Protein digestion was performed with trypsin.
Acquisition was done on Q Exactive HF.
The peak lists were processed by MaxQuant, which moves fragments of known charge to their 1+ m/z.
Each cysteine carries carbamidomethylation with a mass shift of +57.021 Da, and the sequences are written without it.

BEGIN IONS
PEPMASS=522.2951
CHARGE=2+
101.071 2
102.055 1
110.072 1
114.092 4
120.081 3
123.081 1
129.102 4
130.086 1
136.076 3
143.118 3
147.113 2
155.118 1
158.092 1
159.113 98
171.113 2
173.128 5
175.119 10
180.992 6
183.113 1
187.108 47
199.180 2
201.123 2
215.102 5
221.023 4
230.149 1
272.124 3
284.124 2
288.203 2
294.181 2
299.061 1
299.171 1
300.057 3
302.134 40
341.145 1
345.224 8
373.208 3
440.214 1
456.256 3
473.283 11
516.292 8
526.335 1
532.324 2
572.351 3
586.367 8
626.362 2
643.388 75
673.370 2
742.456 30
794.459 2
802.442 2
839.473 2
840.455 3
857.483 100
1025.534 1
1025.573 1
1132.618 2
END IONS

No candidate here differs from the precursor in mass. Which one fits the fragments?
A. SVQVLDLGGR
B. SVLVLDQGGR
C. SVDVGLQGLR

Option C. Matched b and y fragment ions: 3 for A, 3 for B and 10 for C.

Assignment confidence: 0.99
Fragment ions: 101.071 = imm Q, 143.118 = int. GL-CO, 158.092 = y1-NH3, 159.113 = a2, 171.113 = int. GL, 175.119 = y1, 187.108 = b2, 215.102 = int. VD, 272.124 = int. DVG, 284.124 = b3-H2O, 288.203 = y2, 299.171 = int. GLQ, 302.134 = b3, 345.224 = y3, 440.214 = b5-H2O, 456.256 = y4-NH3, 473.283 = y4, 586.367 = y5, 626.362 = y6-NH3, 643.388 = y6, 742.456 = y7, 839.473 = y8-H2O, 840.455 = y8-NH3, 857.483 = y8